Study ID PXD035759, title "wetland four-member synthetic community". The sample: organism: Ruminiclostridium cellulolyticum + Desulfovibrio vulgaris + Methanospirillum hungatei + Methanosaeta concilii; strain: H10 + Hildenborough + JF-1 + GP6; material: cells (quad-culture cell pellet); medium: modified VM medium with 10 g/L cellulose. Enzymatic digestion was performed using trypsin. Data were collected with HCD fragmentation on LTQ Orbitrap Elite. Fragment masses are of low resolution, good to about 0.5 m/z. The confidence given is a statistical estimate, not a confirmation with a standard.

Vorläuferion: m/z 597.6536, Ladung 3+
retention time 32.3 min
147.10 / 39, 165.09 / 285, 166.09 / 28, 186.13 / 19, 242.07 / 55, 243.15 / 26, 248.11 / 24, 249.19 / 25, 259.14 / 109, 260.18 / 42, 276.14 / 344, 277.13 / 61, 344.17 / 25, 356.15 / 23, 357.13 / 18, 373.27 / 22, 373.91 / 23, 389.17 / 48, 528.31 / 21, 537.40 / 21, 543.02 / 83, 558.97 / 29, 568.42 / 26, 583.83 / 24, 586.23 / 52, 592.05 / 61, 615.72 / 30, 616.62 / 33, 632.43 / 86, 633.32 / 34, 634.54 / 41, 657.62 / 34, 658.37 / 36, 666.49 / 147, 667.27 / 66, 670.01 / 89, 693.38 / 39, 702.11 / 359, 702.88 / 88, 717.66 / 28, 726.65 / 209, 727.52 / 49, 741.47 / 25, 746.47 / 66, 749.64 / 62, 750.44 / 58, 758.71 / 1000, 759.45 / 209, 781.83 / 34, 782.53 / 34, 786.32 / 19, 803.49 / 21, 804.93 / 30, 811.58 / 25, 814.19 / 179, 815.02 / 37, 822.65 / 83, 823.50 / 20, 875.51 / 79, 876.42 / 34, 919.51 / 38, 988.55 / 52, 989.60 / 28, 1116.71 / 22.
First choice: FQLATNQLENPM[Oxidation]KLK
Assignment confidence: 99%
Lower-ranked matches: none
Monoisotopic mass: 1789.9397 Da
Error: -0.4 ppm
Matched intensity: 57%
Bonds covered: 10 of 14
Protein: Large ribosomal subunit protein uL29 (rpmC, B8I7Y7)
Position in protein: 30-44
Protein's organism: Ruminiclostridium cellulolyticum
Observed mass: 1789.939 Da
Residues the ladder does not order: T5-N6, P11-L14
Identified fragments:
- y1, 147.10
- a2, 248.11
- b2-NH3, 259.14
- b2, 276.14
- b3, 389.17
- y14-H2O+++ or y14-NH3+++, 543.02
- y9++, 558.97
- y5, 632.43
- y5 isotope, 633.32
- b6-NH3, 658.37
- y11++, 666.49
- y12++, 702.11
- y6, 746.47
- y13++, 758.71
- b7, 803.49
- b14-H2O++ or y14-NH3++, 814.19
- y14++, 822.65
- y7, 875.51
- y7 isotope, 876.42
- y8, 988.55
- y8 isotope, 989.60
- y9, 1116.71